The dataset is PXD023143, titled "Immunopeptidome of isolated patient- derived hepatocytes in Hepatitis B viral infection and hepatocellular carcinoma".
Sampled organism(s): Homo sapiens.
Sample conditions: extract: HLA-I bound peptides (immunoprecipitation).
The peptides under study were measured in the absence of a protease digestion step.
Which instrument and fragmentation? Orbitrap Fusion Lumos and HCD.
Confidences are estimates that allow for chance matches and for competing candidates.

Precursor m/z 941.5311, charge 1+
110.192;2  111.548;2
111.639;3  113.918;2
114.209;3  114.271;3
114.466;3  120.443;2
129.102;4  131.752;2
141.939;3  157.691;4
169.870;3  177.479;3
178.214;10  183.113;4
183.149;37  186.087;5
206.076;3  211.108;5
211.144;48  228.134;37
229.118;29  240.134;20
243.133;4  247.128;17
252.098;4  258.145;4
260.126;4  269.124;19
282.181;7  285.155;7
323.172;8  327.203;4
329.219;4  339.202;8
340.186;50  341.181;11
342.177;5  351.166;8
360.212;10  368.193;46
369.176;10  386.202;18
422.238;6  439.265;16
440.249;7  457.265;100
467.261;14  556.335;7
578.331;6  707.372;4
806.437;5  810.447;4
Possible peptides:
  VQGTVPLEV	99%
Modified residues: none
Chemical formula: C42H72N10O14
Matched intensity: 72%
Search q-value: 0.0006
Protein match: Cell death regulator Aven (AVEN, Q9NQS1)
Observed mass: 940.524 Da
Explained peaks: 183.15: internal PL-CO, 186.09: internal QG, 211.14: internal PL, 228.13: b2, 229.12: y2-H2O, 240.13: internal GTV-H2O, 243.13: internal LE, 247.13: y2, 258.15: internal GTV, 285.16: b3, 340.19: internal PLE, 360.21: y3, 368.19: b4-H2O, 369.18: b4-NH3, 386.20: b4, 457.27: y4, 467.26: b5-H2O, 556.34: y5, 806.44: b8-H2O